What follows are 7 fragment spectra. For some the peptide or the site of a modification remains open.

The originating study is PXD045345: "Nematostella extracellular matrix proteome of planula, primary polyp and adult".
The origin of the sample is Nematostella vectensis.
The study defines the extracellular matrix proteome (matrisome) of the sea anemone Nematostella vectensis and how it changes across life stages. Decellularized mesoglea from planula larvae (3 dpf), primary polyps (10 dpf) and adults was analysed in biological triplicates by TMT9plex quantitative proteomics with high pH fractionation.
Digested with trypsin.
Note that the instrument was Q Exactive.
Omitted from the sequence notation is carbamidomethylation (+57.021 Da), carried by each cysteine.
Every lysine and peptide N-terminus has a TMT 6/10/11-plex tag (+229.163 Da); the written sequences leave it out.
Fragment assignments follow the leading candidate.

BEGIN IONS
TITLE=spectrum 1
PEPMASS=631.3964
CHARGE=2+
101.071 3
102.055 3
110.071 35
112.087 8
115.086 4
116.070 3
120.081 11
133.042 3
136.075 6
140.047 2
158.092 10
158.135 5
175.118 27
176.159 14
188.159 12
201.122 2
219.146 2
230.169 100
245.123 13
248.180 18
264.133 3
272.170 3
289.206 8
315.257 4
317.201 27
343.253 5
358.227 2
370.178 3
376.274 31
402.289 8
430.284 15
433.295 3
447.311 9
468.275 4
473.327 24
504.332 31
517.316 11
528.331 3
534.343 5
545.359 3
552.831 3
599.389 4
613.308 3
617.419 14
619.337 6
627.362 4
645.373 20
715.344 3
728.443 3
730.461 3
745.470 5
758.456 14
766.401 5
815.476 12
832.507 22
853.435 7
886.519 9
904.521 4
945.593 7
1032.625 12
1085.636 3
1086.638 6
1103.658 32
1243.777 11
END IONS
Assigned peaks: 376.274 = y1 +K, 504.332 = y2 +Q, 617.419 = y3 +I, 745.470 = y4 +Q, 832.507 = y5 +S, 945.593 = y6 +L, 317.201 = b1 +S, 430.284 = b2 +L, 517.316 = b3 +S, 645.373 = b4 +Q, 758.456 = b5 +I, 886.519 = b6 +Q, 728.443 = y4-NH3, 815.476 = y5-NH3, 627.362 = b4-H2O, 289.206 = a1, 402.289 = a2, 730.461 = a5, 101.071 = immonium Q, 230.169 = cleaved tag
Peptide call: SLSQIQK (25%) / SLQSIQK (15%) / SLQSLQK (15%)

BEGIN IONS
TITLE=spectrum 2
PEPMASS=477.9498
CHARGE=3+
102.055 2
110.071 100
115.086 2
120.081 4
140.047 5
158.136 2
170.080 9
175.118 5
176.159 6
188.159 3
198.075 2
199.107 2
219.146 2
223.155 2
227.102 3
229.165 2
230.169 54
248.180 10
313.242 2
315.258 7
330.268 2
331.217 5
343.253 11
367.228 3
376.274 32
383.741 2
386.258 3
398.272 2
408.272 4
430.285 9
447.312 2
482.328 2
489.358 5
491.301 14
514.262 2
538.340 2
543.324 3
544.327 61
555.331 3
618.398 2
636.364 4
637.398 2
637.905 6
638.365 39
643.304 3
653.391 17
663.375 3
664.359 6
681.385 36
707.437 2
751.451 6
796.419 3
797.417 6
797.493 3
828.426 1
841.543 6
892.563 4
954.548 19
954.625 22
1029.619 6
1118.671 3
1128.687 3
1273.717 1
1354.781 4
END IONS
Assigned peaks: 376.274 = y1 +K, 491.301 = y2 +D, 638.365 = y3 +F, 751.451 = y4 +I, 331.217 = b1 +T, 430.285 = b2 +V, 544.327 = b3 +N, 681.385 = b4 +H, 367.228 = y4-H2O++, 663.375 = b4-H2O, 664.359 = b4-NH3, 653.391 = a4, 110.071 = immonium H, 120.081 = immonium F, 230.169 = cleaved tag
Peptide call: TVNHIFDK (98%)
Share of listed intensity explained: 65%
Species: Nematostella vectensis

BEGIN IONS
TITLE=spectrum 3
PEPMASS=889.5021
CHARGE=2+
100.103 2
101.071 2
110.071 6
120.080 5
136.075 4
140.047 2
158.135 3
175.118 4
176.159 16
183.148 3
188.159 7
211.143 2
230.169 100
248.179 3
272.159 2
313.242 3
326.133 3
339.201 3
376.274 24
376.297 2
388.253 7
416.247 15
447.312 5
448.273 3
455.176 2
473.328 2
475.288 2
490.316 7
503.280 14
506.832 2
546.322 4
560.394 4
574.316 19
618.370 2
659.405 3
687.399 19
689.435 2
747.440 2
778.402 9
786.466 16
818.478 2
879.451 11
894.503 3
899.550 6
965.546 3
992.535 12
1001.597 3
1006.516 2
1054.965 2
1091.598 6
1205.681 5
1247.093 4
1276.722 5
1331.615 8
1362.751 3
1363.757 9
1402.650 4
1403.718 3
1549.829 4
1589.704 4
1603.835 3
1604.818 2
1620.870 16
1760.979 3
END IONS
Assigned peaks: 376.274 = y1 +K, 490.316 = y2 +N, 618.370 = y3 +Q, 778.402 = y4 +C, 879.451 = y5 +T, 992.535 = y6 +L, 1091.598 = y7 +V, 1362.751 = y10 +SAI, 416.247 = b1 +W, 503.280 = b2 +S, 574.316 = b3 +A, 687.399 = b4 +I, 786.466 = b5 +V, 899.550 = b6 +L, 388.253 = a1, 475.288 = a2, 546.322 = a3, 659.405 = a4, 272.159 = int(SAI), 101.071 = immonium Q, 230.169 = cleaved tag
Peptide call: WSAIVLTCQNK (99%)
Share of listed intensity explained: 62%

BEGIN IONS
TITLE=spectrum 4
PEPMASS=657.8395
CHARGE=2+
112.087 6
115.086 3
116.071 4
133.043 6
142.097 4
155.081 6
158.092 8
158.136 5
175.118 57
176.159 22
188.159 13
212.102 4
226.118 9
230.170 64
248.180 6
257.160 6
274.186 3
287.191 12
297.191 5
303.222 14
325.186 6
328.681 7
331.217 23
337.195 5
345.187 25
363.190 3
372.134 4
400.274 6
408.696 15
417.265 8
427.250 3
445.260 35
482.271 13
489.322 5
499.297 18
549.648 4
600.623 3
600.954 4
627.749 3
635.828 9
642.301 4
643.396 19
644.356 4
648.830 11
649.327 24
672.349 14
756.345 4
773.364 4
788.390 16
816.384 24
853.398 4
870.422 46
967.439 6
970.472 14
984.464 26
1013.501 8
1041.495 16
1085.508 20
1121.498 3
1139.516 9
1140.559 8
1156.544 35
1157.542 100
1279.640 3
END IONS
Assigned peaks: 175.118 = y1 +R, 274.186 = y2 +V, 499.297 = y5 +PGA, 773.364 = y7 +NC, 870.422 = y8 +P, 984.464 = y9 +N, 331.217 = b1 +T, 445.260 = b2 +N, 816.384 = b5 +PNC, 1041.495 = b8 +PGA, 1140.559 = b9 +V, 158.092 = y1-NH3, 257.160 = y2-NH3, 482.271 = y5-NH3, 642.301 = y6-NH3, 756.345 = y7-NH3, 853.398 = y8-NH3, 967.439 = y9-NH3, 427.250 = b2-H2O, 303.222 = a1, 417.265 = a2, 788.390 = a5, 1013.501 = a8, 648.830 = prec-H2O++, 649.327 = prec-NH3++, 155.081 = int(PG), 212.102 = int(NP), 226.118 = int(PGA), 325.186 = int(PGAV), 372.134 = int(PNC), 112.087 = immonium R-NH3, 133.043 = immonium C(cam), 230.170 = cleaved tag
Peptide call: TNPNCPGAVR (90%)
Share of listed intensity explained: 56%
Species: Nematostella vectensis

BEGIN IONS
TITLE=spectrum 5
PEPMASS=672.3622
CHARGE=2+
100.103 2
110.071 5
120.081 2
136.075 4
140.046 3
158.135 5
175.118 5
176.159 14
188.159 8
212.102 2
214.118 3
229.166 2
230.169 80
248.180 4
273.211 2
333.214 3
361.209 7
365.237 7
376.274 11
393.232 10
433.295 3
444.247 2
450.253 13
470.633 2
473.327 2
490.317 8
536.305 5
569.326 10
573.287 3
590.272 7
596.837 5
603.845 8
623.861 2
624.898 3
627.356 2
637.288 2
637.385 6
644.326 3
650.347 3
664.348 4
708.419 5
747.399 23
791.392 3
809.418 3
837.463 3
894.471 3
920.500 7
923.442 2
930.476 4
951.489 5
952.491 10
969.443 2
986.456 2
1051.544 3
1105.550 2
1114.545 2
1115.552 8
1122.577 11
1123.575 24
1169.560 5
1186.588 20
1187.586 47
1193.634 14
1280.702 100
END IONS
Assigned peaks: none made
Peptide call: not identified

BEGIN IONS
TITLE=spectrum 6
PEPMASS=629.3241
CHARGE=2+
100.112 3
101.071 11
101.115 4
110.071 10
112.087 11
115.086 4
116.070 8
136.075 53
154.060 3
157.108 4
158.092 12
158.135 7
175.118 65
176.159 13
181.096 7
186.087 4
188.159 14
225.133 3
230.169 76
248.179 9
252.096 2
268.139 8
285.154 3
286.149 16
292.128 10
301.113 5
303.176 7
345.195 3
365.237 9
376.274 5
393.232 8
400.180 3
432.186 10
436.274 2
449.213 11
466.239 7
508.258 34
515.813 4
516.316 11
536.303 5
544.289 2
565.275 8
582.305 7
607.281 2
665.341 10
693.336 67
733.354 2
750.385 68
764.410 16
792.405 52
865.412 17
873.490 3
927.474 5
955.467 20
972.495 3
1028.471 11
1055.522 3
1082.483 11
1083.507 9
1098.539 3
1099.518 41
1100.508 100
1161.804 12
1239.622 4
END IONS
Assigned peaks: 175.118 = y1 +R, 303.176 = y2 +Q, 466.239 = y3 +Y, 750.385 = y6 +GQV, 865.412 = y7 +D, 393.232 = b1 +Y, 508.258 = b2 +D, 565.275 = b3 +G, 693.336 = b4 +Q, 792.405 = b5 +V, 955.467 = b6 +Y, 157.108 = y1-H2O, 158.092 = y1-NH3, 286.149 = y2-NH3, 449.213 = y3-NH3, 733.354 = y6-NH3, 365.237 = a1, 665.341 = a4, 764.410 = a5, 927.474 = a6, 186.087 = int(GQ), 285.154 = int(GQV), 292.128 = int(YQ), 301.113 = int(DGQ), 400.180 = int(DGQV), 101.071 = immonium Q, 112.087 = immonium R-NH3, 136.075 = immonium Y, 230.169 = cleaved tag
Peptide call: YDGQVYQR (98%)
Share of listed intensity explained: 64%

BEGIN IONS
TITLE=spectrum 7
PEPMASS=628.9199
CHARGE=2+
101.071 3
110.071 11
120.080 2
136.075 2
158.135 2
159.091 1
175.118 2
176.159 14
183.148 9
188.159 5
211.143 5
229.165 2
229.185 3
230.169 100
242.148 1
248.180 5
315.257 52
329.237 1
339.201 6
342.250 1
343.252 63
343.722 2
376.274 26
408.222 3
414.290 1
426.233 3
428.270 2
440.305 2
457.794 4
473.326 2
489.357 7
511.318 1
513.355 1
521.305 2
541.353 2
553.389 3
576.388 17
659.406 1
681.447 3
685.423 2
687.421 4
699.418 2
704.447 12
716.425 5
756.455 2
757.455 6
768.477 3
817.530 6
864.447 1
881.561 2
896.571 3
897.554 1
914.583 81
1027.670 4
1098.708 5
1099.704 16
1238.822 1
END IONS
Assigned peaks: 376.274 = y1 +K, 489.357 = y2 +I, 576.388 = y3 +S, 704.447 = y4 +Q, 817.530 = y5 +L, 914.583 = y6 +P, 457.794 = y6++, 343.252 = b1 +I, 440.305 = b2 +P, 553.389 = b3 +L, 681.447 = b4 +Q, 768.477 = b5 +S, 881.561 = b6 +I, 687.421 = y4-NH3, 343.722 = y4-H2O++, 896.571 = y6-H2O, 897.554 = y6-NH3, 315.257 = a1, 183.148 = int(PL-CO), 211.143 = int(PL), 242.148 = int(LQ), 339.201 = int(PLQ), 426.233 = int(PLQS), 101.071 = immonium Q, 230.169 = cleaved tag
Peptide call: IPLQSIK (95%)
Share of listed intensity explained: 79%